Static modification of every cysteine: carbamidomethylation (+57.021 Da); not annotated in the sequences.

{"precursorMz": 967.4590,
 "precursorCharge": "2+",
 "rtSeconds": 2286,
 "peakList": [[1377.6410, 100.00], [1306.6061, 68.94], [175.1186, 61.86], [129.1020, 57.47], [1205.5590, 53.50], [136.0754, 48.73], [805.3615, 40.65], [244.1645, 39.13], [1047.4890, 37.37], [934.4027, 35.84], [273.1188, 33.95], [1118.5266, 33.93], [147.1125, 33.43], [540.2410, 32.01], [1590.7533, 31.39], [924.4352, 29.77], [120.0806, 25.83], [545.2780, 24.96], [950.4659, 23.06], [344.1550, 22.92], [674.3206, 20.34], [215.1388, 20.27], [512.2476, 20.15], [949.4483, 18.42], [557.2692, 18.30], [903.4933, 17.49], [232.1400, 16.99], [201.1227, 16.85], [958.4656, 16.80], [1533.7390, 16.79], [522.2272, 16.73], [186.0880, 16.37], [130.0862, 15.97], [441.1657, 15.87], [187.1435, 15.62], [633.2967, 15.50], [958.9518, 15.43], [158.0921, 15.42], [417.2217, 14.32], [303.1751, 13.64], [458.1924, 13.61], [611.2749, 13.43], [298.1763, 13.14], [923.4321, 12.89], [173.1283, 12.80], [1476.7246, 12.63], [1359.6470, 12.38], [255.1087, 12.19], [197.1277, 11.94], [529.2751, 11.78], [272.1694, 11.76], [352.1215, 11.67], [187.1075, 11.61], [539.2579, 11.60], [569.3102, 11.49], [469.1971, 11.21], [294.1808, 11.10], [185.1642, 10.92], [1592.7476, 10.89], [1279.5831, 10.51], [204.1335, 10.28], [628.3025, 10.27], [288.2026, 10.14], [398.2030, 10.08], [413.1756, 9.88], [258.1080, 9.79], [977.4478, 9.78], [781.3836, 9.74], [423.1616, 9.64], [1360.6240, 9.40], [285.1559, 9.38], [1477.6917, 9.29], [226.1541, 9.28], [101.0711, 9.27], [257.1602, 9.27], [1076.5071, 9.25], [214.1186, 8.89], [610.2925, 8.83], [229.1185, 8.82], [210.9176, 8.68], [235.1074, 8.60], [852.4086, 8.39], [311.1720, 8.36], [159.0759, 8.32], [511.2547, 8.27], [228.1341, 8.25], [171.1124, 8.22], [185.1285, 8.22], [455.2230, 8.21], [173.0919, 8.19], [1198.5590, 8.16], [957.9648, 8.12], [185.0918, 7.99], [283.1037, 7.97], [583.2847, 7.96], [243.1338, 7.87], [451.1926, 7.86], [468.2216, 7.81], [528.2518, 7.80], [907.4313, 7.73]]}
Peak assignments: 175.1186 y1+ +R, 232.1400 y2+ +G, 303.1751 y3+ +A, 417.2217 y4+ +N, 545.2780 y5+ +Q, 674.3206 y6+ +E, 805.3615 y7+ +M, 934.4027 y8+ +E, 1047.4890 y9+ +L, 1118.5266 y10+ +A, 1205.5590 y11+ +S, 1306.6061 y12+ +T, 1377.6410 y13+ +A, 1476.7246 y14+ +V, 1533.7390 y15+ +G, 1590.7533 y16+ +G, 159.0759 b2+ +AS, 273.1188 b3+ +N, 344.1550 b4+ +A, 458.1924 b6+ +GG, 557.2692 b7+ +V, 628.3025 b8+ +A, 158.0921 y1-NH3+, 528.2518 y5-NH3+, 1359.6470 y13-H2O+, 1360.6240 y13-NH3+, 923.4321 y19-NH3++, 255.1087 b3-H2O+, 539.2579 b7-H2O+, 540.2410 b7-NH3+, 610.2925 b8-H2O+, 611.2749 b8-NH3+, 529.2751 a7+, 958.9518 precursor-NH3++, 171.1124 internal VA, 173.0919 internal AT, 185.1285 internal AL, 186.0880 internal NA, 214.1186 internal GGV, 215.1388 internal LE-CO, 228.1341 internal GVA, 243.1338 internal LE, 258.1080 internal EQ, 285.1559 internal AGGV, 101.0711 imm Q
Likeliest peptide: ASNAGGVATSALEMEQNAGR, 99%
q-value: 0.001
Neutral mass: 1932.903 Da
Residues the ladder does not order: A1-S2

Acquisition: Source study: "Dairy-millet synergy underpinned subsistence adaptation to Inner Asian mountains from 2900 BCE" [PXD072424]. Sample details: organism: Homo sapiens; material: dental calculus; extract: EDTA demineralization, FASP tryptic digest. enzyme=trypsin. Data acquired on Q Exactive HF.